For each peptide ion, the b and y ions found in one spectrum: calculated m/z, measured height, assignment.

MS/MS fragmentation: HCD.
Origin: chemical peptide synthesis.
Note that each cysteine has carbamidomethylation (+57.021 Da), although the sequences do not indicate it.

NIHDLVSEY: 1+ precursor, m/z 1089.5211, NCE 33
365.193 31 b_3
398.156 1 y_3
480.220 100 b_4
593.304 69 b_5
692.373 37 b_6
779.405 7 b_7
862.394 16 y_7
908.447 5 b_8

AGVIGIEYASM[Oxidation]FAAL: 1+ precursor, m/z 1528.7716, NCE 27
228.134 5 b_3
341.218 7 b_4
398.240 22 b_5
421.245 5 y_4
511.324 31 b_6
568.280 8 y_5
640.366 42 b_7
655.312 12 y_6
726.349 6 y_7
803.430 67 b_8
874.467 100 b_9
889.412 29 y_8
961.499 41 b_10
1018.455 20 y_9
1108.534 50 b_11
1131.539 4 y_10
1188.561 15 y_11
1255.603 72 b_12
1301.645 7 y_12
1326.640 81 b_13
1397.677 60 b_14

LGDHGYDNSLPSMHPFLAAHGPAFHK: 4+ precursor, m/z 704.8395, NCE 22
480.196 22 b_9^2+
536.738 11 b_10^2+
582.296 44 y_16^3+
872.941 100 y_16^2+
959.385 22 b_9
1072.469 11 b_10

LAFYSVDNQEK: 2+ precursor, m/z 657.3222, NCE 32
147.113 7 y_1
185.128 43 b_2
276.155 6 y_2
332.197 22 b_3
404.214 7 y_3
410.196 2 y_7^2+
491.727 4 y_8^2+
518.257 24 y_4
565.262 3 y_9^2+
582.292 2 b_5
600.780 4 y_10^2+
633.284 44 y_5
732.352 31 y_6
819.384 100 y_7
982.448 60 y_8
1129.516 36 y_9
1200.553 14 y_10

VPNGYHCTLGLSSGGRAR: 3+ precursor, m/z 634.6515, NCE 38
175.119 50 y_1
197.128 21 b_2
311.171 5 b_3
345.686 5 y_7^2+
430.738 8 y_9^2+
487.281 16 y_10^2+
531.256 8 b_5
537.804 26 y_11^2+
603.332 18 y_6
617.820 94 y_12^2+
686.349 100 y_13^2+
690.364 24 y_7
767.881 22 y_14^2+
796.392 71 y_15^2+
853.413 87 y_16^2+
901.939 35 y_17^2+
1074.601 6 y_11

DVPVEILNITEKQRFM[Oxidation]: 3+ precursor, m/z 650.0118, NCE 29
166.053 3 y_1
215.103 16 b_2
312.155 3 b_3
591.800 6 y_9^2+
597.281 6 y_4
648.342 16 y_10^2+
704.884 23 y_11^2+
725.376 3 y_5
769.406 100 y_12^2+
818.940 35 y_13^2+
867.466 90 y_14^2+
955.467 6 y_7

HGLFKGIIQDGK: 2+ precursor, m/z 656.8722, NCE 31
147.113 37 y_1
195.088 100 b_2
204.134 97 y_2
308.172 66 b_3
319.161 55 y_3
429.756 5 y_8^2+
447.220 34 y_4
455.240 42 b_4
497.795 5 b_9^2+
503.290 8 y_9^2+
555.309 34 b_10^2+
560.304 37 y_5
583.335 29 b_5
583.819 5 b_11^2+
588.343 63 y_11^2+
640.357 11 b_6
673.388 8 y_6
730.409 66 y_7
753.441 32 b_7
858.504 42 y_8
866.525 37 b_8
994.583 26 b_9
1005.573 50 y_9
1109.610 37 b_10
1118.657 34 y_10
1166.632 11 b_11
1175.678 42 y_11